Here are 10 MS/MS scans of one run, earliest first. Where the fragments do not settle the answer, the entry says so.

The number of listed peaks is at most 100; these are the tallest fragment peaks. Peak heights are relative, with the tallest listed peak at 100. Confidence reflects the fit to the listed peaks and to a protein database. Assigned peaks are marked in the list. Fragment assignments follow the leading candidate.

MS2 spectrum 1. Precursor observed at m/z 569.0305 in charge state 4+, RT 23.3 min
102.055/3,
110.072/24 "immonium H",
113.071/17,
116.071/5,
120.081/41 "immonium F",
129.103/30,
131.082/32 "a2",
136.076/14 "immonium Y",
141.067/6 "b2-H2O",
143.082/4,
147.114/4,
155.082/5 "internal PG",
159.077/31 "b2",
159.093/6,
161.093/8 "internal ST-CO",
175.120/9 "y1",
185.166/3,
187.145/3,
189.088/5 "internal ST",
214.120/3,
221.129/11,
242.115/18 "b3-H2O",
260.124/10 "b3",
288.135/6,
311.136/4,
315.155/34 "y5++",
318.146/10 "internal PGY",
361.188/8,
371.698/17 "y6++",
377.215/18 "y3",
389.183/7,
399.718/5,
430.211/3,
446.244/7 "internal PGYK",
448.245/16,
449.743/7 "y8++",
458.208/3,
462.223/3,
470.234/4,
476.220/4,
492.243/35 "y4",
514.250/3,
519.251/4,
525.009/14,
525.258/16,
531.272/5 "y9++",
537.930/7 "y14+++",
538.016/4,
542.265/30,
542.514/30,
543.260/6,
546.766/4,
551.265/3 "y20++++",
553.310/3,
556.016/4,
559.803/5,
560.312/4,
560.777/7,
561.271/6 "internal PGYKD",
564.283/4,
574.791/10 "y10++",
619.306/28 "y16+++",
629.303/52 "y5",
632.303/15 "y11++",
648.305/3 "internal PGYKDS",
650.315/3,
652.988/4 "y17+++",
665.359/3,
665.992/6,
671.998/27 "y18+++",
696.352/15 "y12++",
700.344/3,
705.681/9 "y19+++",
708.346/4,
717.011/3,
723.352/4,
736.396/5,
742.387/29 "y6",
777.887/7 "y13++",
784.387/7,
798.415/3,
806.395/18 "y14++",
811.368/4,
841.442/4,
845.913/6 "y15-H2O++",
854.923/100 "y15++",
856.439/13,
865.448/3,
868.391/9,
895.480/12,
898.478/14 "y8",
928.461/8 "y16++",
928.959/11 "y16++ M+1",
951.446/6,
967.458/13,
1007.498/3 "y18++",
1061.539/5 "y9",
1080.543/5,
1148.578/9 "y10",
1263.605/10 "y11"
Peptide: ASTGTFPGYKDSYGVLHDTTR
Conf.: confident
Runners-up: none
Calculated mass: 2272.0760 Da | Error: +7.4 ppm | Protein's organism: Nitratidesulfovibrio vulgaris

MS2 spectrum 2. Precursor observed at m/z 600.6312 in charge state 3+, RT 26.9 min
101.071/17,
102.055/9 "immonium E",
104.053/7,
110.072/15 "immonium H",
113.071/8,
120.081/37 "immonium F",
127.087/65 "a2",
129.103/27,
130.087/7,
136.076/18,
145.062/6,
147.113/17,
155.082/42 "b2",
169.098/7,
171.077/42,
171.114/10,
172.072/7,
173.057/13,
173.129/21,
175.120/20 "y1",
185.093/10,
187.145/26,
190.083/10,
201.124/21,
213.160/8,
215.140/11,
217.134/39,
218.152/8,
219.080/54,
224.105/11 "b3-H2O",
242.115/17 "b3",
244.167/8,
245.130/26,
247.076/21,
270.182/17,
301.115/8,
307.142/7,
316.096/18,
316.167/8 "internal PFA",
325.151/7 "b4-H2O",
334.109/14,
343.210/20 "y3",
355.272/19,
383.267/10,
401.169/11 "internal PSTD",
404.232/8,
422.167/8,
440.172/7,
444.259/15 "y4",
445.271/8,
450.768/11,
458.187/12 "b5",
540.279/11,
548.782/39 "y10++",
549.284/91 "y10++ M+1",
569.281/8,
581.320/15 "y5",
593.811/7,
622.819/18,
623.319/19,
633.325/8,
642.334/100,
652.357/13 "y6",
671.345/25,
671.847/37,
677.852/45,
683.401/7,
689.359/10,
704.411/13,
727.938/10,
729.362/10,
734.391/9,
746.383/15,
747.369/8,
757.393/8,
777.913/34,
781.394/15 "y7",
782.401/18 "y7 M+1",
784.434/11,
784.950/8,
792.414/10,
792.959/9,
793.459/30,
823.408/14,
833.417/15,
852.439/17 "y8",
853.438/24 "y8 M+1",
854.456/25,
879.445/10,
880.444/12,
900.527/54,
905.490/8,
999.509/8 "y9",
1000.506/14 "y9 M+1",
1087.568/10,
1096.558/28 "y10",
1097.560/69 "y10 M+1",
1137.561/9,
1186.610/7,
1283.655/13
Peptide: GPSTDPFPFAEAHTPAR as its M+2 isotope
Conf.: confident
Runners-up: none
Calculated mass: 1796.8482 Da | Protein's organism: Nitratidesulfovibrio vulgaris

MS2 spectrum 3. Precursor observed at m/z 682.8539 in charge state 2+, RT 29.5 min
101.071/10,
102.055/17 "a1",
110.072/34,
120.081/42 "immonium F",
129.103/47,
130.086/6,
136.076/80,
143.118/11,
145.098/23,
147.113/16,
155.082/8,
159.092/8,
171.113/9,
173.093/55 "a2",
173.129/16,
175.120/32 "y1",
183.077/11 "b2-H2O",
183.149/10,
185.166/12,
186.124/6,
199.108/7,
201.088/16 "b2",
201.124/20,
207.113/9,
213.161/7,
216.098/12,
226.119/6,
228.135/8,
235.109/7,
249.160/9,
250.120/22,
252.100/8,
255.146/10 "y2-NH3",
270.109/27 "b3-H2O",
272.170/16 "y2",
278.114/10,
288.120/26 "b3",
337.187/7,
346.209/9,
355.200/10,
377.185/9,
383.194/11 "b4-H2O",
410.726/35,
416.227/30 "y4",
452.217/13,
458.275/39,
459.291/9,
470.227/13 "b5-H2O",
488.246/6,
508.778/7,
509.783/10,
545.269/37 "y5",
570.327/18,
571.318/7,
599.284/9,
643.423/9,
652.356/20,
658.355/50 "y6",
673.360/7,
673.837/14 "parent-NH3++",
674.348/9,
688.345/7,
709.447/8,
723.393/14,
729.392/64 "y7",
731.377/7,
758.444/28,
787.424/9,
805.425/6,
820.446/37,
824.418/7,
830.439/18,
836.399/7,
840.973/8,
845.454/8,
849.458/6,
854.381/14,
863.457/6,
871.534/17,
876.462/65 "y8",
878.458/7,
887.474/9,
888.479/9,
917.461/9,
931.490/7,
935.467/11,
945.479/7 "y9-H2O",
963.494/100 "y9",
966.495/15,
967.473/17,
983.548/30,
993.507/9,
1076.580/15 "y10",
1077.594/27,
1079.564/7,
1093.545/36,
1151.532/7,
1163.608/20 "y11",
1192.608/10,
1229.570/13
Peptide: EASLSFALEGSPR as its M+1 isotope
Conf.: confident
Runners-up: none
Calculated mass: 1362.6779 Da | Protein's organism: Nitratidesulfovibrio vulgaris

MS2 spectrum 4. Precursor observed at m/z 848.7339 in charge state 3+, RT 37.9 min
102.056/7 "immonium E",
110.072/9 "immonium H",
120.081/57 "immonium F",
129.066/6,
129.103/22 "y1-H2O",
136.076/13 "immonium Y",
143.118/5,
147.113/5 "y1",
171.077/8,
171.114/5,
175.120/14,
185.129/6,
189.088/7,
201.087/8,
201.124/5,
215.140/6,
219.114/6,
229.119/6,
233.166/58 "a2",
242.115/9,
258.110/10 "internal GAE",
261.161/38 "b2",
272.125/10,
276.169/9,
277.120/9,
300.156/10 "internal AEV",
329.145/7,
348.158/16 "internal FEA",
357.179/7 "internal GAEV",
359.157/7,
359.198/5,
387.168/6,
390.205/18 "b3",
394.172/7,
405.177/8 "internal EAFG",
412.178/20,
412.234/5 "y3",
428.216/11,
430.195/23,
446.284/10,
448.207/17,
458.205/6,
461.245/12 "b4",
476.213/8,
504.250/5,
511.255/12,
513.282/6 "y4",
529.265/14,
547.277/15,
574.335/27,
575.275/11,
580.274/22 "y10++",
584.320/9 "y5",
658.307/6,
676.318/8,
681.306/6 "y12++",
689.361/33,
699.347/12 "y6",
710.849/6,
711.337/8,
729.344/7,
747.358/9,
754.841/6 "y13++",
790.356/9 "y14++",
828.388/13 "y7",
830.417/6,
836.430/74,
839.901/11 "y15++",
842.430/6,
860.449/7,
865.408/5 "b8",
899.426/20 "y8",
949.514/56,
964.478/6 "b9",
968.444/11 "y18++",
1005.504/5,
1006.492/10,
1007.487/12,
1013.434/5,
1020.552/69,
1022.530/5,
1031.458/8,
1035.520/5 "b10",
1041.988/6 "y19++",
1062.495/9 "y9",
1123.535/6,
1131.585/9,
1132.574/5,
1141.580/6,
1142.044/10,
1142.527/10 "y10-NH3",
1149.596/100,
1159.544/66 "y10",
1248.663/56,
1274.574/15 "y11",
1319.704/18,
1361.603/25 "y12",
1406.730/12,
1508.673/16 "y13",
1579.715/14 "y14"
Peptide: LFEAFGAEVAFSDPYAEDATHQK as its M+1 isotope
Conf.: confident
Runners-up: none
Calculated mass: 2542.1652 Da | Protein's organism: Nitratidesulfovibrio vulgaris

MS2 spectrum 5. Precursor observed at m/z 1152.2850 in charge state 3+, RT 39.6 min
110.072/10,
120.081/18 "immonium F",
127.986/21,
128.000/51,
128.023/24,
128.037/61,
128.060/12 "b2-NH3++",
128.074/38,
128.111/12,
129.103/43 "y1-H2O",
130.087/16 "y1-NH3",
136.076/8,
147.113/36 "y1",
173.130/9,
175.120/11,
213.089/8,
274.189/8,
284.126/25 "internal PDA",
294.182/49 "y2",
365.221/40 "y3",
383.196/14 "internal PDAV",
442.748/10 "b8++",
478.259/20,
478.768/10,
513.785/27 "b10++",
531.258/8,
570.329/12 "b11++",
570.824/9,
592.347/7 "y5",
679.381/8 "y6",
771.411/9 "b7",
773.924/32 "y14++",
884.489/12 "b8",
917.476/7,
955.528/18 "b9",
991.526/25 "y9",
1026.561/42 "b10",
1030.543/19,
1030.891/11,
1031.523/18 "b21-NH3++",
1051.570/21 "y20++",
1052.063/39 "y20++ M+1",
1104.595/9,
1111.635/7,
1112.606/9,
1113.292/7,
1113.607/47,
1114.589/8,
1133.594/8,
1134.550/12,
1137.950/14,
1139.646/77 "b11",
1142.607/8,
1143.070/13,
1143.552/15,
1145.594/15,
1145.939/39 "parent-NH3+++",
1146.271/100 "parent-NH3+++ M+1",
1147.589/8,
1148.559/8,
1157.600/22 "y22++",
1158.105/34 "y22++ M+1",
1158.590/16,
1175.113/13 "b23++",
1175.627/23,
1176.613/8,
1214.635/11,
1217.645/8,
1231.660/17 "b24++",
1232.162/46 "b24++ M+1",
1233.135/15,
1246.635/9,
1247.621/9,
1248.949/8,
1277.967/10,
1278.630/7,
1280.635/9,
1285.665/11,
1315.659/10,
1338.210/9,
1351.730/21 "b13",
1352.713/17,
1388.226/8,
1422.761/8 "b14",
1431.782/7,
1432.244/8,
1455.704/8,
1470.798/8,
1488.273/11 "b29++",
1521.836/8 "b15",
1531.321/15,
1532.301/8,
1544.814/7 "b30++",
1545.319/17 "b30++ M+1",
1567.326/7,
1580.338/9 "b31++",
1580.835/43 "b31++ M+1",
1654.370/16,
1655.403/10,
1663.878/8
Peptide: DRLESGLLAAIPDAVVNGDTANRLPNTSNIAFK as its M+2 isotope
Conf.: possible
Runners-up: DRLESGLLAAIPDAVVN(+0.98)GDTANRLPNTSNIAFK as its M+1 isotope (unlikely)
Protein's organism: Nitratidesulfovibrio vulgaris

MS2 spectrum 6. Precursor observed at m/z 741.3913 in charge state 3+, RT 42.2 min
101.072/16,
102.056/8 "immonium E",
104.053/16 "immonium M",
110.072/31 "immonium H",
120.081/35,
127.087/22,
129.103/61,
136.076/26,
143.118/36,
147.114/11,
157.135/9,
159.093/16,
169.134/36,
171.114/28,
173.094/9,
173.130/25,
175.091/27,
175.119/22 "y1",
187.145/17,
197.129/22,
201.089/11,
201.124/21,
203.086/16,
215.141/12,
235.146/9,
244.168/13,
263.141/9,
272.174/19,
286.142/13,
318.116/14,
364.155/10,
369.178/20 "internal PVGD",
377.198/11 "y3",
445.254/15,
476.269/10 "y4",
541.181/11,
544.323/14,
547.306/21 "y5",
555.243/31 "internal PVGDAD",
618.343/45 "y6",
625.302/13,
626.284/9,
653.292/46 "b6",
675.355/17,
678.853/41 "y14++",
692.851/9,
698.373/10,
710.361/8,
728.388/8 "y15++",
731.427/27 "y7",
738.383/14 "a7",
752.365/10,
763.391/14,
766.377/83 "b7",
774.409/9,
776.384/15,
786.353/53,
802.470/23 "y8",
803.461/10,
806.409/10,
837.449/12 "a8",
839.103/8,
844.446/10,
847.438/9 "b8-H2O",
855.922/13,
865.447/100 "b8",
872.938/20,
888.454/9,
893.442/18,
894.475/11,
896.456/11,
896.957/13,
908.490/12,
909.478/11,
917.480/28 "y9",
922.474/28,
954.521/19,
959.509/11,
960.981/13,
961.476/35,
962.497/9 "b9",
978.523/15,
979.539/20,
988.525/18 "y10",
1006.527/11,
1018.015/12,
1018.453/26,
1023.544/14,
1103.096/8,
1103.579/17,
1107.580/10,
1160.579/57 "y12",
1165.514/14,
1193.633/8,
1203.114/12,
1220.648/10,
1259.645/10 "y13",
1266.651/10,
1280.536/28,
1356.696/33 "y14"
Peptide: HDETGLLVPVGDADALAAVMAR as its M+1 isotope
Conf.: confident
Runners-up: none
Calculated mass: 2220.1209 Da | Protein's organism: Nitratidesulfovibrio vulgaris

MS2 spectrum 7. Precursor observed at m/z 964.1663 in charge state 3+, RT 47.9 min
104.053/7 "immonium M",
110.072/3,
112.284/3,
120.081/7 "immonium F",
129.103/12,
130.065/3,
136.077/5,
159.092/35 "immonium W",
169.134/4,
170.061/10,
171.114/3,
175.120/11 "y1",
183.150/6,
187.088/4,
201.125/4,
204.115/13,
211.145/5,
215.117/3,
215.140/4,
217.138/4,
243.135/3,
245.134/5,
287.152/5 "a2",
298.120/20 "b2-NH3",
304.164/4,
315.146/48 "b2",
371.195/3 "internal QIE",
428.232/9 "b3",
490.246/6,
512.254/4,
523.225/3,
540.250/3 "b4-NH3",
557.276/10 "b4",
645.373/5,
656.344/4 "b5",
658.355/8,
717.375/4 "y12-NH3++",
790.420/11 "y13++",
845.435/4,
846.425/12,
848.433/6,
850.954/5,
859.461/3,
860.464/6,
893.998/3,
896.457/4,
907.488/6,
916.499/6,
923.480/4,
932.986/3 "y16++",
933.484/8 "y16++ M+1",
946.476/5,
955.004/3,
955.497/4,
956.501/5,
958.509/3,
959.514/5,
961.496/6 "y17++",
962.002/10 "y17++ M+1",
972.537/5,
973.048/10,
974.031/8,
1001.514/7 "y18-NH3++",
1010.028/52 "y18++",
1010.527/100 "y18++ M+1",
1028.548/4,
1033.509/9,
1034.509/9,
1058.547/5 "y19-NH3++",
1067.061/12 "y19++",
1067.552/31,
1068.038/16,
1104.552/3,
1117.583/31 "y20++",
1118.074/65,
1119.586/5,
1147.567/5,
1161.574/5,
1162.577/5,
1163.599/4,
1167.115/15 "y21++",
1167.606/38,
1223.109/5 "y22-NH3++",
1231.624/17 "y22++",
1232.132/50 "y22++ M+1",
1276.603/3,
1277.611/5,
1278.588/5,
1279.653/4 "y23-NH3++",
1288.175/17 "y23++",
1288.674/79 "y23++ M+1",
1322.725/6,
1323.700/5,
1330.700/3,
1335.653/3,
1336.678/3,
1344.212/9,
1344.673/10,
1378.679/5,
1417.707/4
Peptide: WQIEVTNPGGIDEMTLLIEASNFRR as its M+1 isotope
Conf.: likely
Runners-up: WQIEVTN(+0.98)PGGIDEMTLLIEASNFRR (unlikely)
Protein's organism: Nitratidesulfovibrio vulgaris

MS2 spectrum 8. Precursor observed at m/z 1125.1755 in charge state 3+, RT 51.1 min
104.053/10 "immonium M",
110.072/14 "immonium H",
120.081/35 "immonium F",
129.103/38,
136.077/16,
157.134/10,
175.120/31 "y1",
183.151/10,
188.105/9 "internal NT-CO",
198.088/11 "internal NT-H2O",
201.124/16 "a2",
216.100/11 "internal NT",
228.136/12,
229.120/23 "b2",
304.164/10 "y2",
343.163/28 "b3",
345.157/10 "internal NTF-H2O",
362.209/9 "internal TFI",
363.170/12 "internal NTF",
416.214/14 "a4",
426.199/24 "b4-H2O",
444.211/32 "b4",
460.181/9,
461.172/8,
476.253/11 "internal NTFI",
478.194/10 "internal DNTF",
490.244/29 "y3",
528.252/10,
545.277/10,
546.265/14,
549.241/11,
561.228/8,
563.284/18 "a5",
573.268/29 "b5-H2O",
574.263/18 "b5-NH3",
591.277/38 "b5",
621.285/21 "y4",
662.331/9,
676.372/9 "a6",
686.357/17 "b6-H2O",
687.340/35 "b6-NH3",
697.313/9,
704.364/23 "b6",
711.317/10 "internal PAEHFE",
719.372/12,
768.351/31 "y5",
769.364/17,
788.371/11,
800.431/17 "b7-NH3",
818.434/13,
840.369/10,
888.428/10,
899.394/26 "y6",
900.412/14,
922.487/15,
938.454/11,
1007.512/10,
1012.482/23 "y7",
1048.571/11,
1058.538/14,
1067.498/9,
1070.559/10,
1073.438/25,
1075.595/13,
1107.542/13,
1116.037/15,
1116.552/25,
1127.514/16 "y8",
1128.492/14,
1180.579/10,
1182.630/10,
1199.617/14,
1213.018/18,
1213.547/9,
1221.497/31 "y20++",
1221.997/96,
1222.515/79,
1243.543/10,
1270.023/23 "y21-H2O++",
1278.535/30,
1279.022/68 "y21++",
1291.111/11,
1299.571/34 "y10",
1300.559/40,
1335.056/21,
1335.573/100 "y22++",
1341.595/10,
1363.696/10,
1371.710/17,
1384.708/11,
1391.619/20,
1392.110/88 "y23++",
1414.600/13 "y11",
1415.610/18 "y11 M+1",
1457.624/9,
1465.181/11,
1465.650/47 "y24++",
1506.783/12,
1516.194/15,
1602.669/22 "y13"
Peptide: LDNTFIIN(+0.98)PAEHFEEGMDGDDLMFMWER
Conf.: likely
Runners-up: LDNTFIINPAEHFEEGMDGDDLMFMWER as its M+1 isotope (unlikely)
Protein's organism: Nitratidesulfovibrio vulgaris

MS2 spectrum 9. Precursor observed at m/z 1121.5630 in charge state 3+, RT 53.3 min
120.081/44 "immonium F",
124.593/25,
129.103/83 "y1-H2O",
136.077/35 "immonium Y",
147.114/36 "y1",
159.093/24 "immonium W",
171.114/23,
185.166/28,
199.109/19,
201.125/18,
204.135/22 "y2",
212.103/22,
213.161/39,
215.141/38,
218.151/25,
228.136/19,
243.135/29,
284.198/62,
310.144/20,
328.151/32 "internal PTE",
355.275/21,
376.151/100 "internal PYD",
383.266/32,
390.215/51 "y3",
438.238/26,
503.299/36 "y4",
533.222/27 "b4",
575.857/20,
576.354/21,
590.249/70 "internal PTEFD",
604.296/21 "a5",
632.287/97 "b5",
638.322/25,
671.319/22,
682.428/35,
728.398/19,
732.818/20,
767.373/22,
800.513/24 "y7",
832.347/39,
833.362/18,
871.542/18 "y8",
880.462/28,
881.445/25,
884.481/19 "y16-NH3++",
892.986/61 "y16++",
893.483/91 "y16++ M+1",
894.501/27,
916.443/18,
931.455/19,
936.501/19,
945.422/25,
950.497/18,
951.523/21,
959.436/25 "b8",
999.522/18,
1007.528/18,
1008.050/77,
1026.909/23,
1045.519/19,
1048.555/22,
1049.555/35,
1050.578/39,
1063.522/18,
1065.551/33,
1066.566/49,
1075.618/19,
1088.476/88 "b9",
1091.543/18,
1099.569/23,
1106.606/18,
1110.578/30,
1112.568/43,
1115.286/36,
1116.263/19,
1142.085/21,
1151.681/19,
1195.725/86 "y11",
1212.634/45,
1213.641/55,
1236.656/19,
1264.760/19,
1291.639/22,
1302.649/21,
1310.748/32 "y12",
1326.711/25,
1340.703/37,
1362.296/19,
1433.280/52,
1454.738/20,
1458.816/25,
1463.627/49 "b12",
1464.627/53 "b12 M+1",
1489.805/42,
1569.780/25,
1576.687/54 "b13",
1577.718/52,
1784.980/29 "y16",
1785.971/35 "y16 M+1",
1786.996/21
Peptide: MYTHVPTEEPYDIPTEFDPNLALAIIWGK as its M+2 isotope
Conf.: confident
Runners-up: none
Calculated mass: 3359.6424 Da | Protein's organism: Nitratidesulfovibrio vulgaris

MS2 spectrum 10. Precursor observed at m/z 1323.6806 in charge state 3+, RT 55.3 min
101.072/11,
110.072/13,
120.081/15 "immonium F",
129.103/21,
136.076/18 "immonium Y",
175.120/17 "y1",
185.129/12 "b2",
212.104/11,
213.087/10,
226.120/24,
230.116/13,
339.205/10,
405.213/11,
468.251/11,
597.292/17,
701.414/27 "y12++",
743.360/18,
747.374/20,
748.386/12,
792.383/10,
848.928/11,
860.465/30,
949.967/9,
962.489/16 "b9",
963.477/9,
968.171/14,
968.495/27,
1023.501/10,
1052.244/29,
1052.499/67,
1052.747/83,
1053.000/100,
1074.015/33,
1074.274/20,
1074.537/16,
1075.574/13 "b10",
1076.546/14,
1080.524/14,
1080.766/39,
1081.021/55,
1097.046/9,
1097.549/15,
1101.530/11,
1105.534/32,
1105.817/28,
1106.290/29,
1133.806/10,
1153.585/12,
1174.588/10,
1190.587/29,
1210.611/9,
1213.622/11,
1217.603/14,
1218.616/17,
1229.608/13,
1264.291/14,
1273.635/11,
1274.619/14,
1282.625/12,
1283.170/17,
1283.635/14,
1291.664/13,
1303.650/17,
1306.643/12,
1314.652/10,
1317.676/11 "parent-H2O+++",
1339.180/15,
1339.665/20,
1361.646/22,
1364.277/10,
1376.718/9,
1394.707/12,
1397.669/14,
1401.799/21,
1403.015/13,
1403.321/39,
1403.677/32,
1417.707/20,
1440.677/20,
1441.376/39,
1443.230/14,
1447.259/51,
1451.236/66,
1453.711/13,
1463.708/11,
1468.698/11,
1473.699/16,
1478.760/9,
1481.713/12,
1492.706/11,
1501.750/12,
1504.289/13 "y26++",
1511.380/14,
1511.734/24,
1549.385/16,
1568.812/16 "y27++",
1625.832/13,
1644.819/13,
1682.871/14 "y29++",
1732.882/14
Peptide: LAVGYTLDEIPN(+0.98)DITRETMASFEPTIDYVVTKIPR
Conf.: unlikely
Runners-up: LAVGYTLDEIPNDITRETMASFEPTIDYVVTKIPR as its M+1 isotope (unlikely)

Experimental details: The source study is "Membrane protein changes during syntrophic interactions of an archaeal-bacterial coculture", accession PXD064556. Species in the dataset: Nitratidesulfovibrio vulgaris str. Hildenborough and Methanococcus maripaludis S2. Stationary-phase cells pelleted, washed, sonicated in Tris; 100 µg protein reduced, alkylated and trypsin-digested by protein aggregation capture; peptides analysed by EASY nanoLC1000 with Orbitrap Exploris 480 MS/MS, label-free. The sample: material: whole cells; medium: CCMA medium, anaerobic, 37 °C; time: stationary phase. Digestion of the proteins employed trypsin. Mass spectrometer: Orbitrap Exploris 480. Fragmentation method: HCD.